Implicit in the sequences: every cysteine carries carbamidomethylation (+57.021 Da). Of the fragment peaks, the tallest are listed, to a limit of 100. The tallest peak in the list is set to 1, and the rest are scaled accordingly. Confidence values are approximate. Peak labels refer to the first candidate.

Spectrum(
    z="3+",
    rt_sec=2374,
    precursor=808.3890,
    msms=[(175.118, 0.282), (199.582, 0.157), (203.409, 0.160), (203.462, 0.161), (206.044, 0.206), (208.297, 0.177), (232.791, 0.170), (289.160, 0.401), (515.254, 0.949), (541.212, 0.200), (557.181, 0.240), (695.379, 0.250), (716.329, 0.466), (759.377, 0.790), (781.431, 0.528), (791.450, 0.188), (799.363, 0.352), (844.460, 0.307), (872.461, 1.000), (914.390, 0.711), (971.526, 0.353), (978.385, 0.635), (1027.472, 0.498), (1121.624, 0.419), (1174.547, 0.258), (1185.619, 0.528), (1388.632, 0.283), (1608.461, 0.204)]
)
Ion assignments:
175.118  y1
289.160  y2
515.254  y4
716.329  y6
978.385  y8
759.377  b7
872.461  b8
971.526  b9
1185.619  b11
799.363  y7-CH4SO
914.390  y8-CH4SO
1027.472  y9-CH4SO
1174.547  y10-CH4SO
1388.632  y12-CH4SO
695.379  b7-CH4SO
1121.624  b11-CH4SO
844.460  a8
Peptide matches:
- LRDM[Oxidation]GGIIVVDFIDM[Oxidation]SNPENR (confidence 90%)
PTMs: oxidation on M4 and oxidation on M15
Molecular formula: C102H167N29O35S2
From protein: Ribonuclease, Rne/Rng family (Fjoh_1532, A5FJP9)
Position in protein: 387-407
Protein's organism: Flavobacterium johnsoniae
Neutral mass: 2422.145 Da
Residues the ladder does not order: L1-I7, V10-D11, F12-I13, D14-M15, S16-N17, P18-E19

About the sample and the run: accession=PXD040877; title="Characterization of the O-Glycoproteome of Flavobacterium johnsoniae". The material is from Flavobacterium johnsoniae UW101. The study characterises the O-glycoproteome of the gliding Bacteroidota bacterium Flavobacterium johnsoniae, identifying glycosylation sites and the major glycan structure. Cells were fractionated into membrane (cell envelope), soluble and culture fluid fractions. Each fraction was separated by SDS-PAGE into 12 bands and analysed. Experimental condition: strain: UW101; material: soluble fraction; extract: SDS-PAGE gel bands, trypsin digest. Protease for the digest: trypsin. Measured on Orbitrap Fusion Lumos.